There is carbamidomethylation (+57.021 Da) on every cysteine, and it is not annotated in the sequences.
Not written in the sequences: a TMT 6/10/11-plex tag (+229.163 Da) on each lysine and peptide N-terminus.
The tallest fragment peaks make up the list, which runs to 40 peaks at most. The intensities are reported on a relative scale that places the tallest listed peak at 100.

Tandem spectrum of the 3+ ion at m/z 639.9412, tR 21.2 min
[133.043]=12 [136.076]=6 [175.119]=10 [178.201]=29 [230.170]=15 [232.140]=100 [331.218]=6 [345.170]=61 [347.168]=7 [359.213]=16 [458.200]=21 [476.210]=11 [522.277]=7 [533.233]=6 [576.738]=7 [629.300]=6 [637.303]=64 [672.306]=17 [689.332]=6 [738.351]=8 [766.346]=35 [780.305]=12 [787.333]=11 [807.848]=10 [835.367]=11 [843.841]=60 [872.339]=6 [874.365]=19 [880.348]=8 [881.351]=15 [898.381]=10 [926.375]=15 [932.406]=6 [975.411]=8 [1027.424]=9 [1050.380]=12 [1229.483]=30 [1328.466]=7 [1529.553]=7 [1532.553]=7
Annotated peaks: {"175.119": "y1", "232.140": "y2", "347.168": "y3", "476.210": "y4", "689.332": "y6", "345.170": "y6^2+", "576.738": "y10^2+", "780.305": "y13^2+", "359.213": "b1", "522.277": "b2", "637.303": "b3", "766.346": "b4", "926.375": "b5", "1027.424": "b6", "1229.483": "b8", "843.841": "b12^2+", "458.200": "y4-18", "672.306": "y6-17", "787.333": "y7-17", "874.365": "y8-17", "975.411": "y9-17", "331.218": "a1", "738.351": "a4", "898.381": "a5", "133.043": "immonium C(cam)", "136.076": "immonium Y", "230.170": "intact tag"}
Candidate peptides: {"EYDECTSDGREDGR": "almost certain"}
Modified residues: only the fixed ones | Calculated monoisotopic mass: 1916.8009 Da | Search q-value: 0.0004 | Protein: Protein sel-1 homolog 1 (Sel1l, Q9Z2G6) | Species: Mus musculus | Precursor neutral mass: 1916.802 Da | Order taken from the database: S7-D8, G9-R10

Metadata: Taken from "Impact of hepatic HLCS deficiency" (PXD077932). Species of origin: Mus musculus. The sample: run type: fraction series; material: liver; genotype: Hlcs floxed; time: 24 h fasted; tmt mix: eGFP-injected control and iCre-injected Hlcs liver knockout; fraction: 7. Proteolysis: trypsin. Note that the data were acquired on Orbitrap Fusion Lumos with HCD fragmentation.